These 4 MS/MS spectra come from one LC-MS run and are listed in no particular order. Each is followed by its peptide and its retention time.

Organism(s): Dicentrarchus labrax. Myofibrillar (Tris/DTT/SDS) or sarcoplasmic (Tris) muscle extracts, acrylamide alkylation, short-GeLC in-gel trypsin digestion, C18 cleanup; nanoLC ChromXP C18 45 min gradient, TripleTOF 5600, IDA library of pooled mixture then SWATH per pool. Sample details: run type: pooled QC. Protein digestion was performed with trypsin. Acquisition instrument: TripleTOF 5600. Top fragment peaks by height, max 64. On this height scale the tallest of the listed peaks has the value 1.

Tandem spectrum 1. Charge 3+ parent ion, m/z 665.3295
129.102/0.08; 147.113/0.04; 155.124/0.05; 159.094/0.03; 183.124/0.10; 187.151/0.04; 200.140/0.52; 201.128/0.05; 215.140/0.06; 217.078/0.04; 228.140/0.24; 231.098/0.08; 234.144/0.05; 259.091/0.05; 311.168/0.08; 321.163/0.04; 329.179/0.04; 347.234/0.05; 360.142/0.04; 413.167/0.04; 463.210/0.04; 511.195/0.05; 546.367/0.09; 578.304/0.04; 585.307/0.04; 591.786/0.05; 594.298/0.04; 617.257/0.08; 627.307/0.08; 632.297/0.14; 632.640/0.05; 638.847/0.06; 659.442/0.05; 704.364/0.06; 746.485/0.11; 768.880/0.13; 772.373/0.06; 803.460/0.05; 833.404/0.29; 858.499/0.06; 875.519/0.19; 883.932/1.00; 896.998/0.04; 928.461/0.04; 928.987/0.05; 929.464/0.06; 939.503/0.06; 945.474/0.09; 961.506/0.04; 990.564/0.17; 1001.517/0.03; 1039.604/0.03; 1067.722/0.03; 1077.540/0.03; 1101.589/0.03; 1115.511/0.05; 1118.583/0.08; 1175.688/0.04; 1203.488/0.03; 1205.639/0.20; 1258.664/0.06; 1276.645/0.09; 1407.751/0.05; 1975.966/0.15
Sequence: NLTEEMASQDESIAKLSK
Probability correct: 99%
Interpreted peaks:
147.113	y1
234.144	y2
347.234	y3
546.367	y5
659.442	y6
746.485	y7
875.519	y8
990.564	y9
1118.583	y10
1205.639	y11
638.847	y12++
704.364	y13++
768.880	y14++
833.404	y15++
883.932	y16++
329.179	b3
129.102	y1-H2O
858.499	y8-NH3
1101.589	y10-NH3
1258.664	y12-H2O
311.168	b3-H2O
200.140	a2
215.140	int LT
231.098	int TE
259.091	int EE
360.142	int TEE
tR = 23.4 min

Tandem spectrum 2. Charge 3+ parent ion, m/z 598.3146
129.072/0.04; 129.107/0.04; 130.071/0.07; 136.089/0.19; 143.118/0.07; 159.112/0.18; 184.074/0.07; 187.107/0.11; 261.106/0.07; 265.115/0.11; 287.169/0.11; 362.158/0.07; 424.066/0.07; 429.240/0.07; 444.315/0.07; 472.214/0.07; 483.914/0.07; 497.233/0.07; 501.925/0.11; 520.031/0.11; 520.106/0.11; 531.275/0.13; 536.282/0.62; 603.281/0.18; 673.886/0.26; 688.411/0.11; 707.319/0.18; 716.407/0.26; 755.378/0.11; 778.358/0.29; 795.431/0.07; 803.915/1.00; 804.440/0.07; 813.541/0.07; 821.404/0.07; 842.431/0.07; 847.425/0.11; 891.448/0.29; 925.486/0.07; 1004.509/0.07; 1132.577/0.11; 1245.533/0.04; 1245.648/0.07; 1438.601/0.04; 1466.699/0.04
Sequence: VSPYTLGALIAMYEHK
Probability correct: 99%
Interpreted peaks:
707.319	y5
778.358	y6
891.448	y7
1004.509	y8
1132.577	y10
1245.648	y11
755.378	y13++
803.915	y14++
536.282	y14+++
847.425	y15++
187.107	b2
159.112	a2
265.115	int YT
tR = 42.1 min

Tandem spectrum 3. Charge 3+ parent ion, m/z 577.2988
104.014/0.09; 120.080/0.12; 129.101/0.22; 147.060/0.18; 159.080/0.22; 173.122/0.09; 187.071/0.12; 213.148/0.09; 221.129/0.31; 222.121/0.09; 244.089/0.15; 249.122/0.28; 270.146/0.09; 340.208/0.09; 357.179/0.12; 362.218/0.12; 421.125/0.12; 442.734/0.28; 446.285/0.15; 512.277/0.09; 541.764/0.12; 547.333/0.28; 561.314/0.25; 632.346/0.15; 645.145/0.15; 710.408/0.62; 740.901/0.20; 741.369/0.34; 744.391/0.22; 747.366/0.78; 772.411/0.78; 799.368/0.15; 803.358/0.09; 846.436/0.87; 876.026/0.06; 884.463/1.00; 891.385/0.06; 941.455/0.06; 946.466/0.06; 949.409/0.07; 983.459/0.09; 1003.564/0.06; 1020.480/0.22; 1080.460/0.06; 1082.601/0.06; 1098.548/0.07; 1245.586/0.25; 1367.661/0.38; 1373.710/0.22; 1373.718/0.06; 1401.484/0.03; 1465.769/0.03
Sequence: DAGLKFDVC[Propionamide]YTSVLK
Probability correct: 99%
Interpreted peaks:
710.408	y6
884.463	y7
442.734	y7++
1098.548	y9
1373.710	y11
772.411	y13++
187.071	b2
244.089	b3
357.179	b4
632.346	b6
747.366	b7
846.436	b8
1020.480	b9
129.101	y1-H2O
120.080	immonium F
tR = 31.5 min

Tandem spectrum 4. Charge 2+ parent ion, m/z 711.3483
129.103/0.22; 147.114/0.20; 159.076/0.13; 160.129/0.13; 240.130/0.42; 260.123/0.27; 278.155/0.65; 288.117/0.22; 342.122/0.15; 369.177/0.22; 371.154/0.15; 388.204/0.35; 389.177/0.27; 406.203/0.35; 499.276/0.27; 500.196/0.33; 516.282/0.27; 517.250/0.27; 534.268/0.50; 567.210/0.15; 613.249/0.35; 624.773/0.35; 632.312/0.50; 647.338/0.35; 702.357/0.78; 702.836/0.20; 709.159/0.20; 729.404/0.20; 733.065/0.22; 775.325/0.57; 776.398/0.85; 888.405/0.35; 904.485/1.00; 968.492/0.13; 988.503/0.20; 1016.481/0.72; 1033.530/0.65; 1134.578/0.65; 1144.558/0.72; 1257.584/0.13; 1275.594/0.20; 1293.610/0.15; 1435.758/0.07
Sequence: SAETEKELQQMK
Probability correct: 99%
Interpreted peaks:
147.114	y1
278.155	y2
534.268	y4
776.398	y6
904.485	y7
1033.530	y8
1134.578	y9
632.312	y10++
159.076	b2
288.117	b3
1016.481	b9
1144.558	b10
1275.594	b11
129.103	y1-H2O
517.250	y4-NH3
371.154	b4-H2O
500.196	b5-H2O
1257.584	b11-H2O
260.123	a3
702.357	prec-H2O++
702.836	prec-NH3++
tR = 7.6 min